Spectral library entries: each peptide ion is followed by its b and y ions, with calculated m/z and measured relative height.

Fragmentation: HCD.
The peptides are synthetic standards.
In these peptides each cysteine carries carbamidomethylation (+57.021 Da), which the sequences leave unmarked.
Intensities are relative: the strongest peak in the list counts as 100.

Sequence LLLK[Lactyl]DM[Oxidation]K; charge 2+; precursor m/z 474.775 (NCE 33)
147.113 18 y1+
227.175 59 b2+
294.148 50 y2+
361.691 12 y5++
409.175 35 y3+
418.233 4 y6++
609.291 51 y4+
722.375 100 y5+
835.459 41 y6+

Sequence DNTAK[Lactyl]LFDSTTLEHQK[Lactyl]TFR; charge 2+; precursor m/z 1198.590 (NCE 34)
175.119 50 y1+
230.077 45 b2+
322.187 25 y2+
331.125 65 b3+
402.162 47 b4+
423.235 28 y3+
602.278 51 b5+
623.351 28 y4+
715.362 14 b6+
751.410 38 y5+
767.878 11 y12++
841.413 12 y13++
888.469 99 y6+
998.013 14 y15++
1017.511 45 y7+
1130.595 42 y8+
1231.643 34 y9+
1332.691 39 y10+
1419.723 100 y11+
1534.750 96 y12+
1681.818 99 y13+
1794.902 65 y14+
1995.018 12 y15+

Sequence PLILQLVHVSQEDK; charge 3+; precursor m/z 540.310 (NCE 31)
147.113 60 y1+
211.144 100 b2+
262.140 36 y2+
324.228 10 b3+
391.182 9 y3+
421.704 7 y7++
437.312 10 b4+
457.795 9 b8++
507.329 2 b9++
527.780 7 y9++
591.809 4 y10++
606.273 21 y5+
648.351 27 y11++
678.455 6 b6+
704.893 19 y12++
705.341 29 y6+
761.435 18 y13++
777.523 7 b7+
842.400 27 y7+
941.469 29 y8+
1054.553 8 y9+
1182.611 6 y10+
1228.741 3 b11+